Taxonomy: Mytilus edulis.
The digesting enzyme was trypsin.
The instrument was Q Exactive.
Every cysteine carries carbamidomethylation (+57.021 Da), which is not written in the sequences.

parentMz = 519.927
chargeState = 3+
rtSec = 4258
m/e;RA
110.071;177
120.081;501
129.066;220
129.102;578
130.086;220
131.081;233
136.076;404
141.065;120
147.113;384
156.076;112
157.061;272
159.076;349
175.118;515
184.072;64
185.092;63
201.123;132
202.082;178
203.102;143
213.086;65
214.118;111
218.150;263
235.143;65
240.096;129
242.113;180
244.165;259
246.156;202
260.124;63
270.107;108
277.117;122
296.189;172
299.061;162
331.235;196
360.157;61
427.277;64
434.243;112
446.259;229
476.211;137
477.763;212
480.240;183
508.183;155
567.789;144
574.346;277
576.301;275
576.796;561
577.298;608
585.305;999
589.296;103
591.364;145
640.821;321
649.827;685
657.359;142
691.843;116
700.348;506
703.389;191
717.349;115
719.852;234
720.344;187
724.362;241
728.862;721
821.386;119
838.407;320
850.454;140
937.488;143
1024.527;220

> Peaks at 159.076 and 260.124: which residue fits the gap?
Taking the difference yields 101.048, in agreement with threonine (T), residue mass 101.048.

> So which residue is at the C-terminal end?
It is arginine (R).

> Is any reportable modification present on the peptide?
Modifications to report: none.

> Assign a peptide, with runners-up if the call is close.
TGTEQSSFEFLRR
Confidence: near certain

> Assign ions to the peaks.
y1 = 175.118; y4 = 591.364; y4++ = 296.189; y6++ = 434.243; y7++ = 477.763; y9++ = 585.305; y10++ = 649.827; y11++ = 700.348; y12++ = 728.862; b2 = 159.076; b3 = 260.124; y3-NH3 = 427.277; y4-NH3 = 574.346; y5-NH3 = 703.389; y6-NH3 = 850.454; y7-NH3 = 937.488; y8-NH3 = 1024.527; y9-H2O++ = 576.301; y9-NH3++ = 576.796; y10-H2O++ = 640.821; y11-NH3++ = 691.843; y12-H2O++ = 719.852; y12-NH3++ = 720.344; b2-H2O = 141.065; b3-H2O = 242.113; a2 = 131.081; internal FE = 277.117; immonium F = 120.081; y9-NH3++ 13C = 577.298

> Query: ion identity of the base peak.
That's y9++ at m/z 585.305, in other words the last 9 residues (QSSFEFLRR), charge 2+.